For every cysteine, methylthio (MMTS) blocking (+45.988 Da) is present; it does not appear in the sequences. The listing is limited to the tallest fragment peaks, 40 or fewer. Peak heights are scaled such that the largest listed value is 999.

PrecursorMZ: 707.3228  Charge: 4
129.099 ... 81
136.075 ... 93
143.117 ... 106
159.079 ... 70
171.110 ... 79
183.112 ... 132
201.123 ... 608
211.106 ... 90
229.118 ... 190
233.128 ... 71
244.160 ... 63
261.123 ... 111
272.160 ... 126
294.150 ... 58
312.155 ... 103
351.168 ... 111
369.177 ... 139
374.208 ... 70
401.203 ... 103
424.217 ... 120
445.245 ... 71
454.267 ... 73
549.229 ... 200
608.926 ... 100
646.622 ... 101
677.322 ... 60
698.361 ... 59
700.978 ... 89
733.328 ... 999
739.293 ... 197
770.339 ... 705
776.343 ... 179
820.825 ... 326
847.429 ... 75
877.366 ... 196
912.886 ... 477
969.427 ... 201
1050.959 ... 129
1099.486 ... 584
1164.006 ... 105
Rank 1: EVTGIEPYIAIYHDCNDGIKPCQR - 99%
Mods: only the fixed ones
Elemental formula: C121H188N32O38S4
Calculated mass: 2825.2645 Da
Mass error: -0.9 ppm
Cleavages seen: 12 of 23
Source protein: Transthyretin-like family protein (HPBE_LOCUS10974, A0A183FSN3)
Residues whose order the peaks leave open: E1-V2, T3-I5, H13-D17, G18-I19, P21-R24
Ion assignments: 733.328 y18 3+ | 201.123 a2 | 1099.486 y18 2+ | 912.886 y15 2+ | 820.825 y13 2+ | 969.427 y16 2+ | 549.229 y4 | 739.293 y12 2+ | 877.366 y14 2+ | 229.118 b2 | 776.343 y19 3+ | 369.177 b4-H2O | 1050.959 y17 2+ | 272.160 internal-TGI | 424.217 y7 2+ | 261.123 internal-PY | 1164.006 y19 2+ | 401.203 internal-TGIE | 312.155 b3-H2O | 646.622 y16 3+ | 608.926 y15 3+ | 136.075 Y immonium | 211.106 b2-H2O | 700.978 y17 3+ | 847.429 y7 | 233.128 internal-PY-CO | 445.245 internal-PYIA | 374.208 internal-PYI | 677.322 y5

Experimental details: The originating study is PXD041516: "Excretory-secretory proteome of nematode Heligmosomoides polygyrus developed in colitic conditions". The sample material stems from Heligmosomoides polygyrus bakeri. Recorded for this sample: material: excretory-secretory products; time: L4 stage (6 days post infection). The digestion used trypsin. Recorded on LTQ Orbitrap Elite.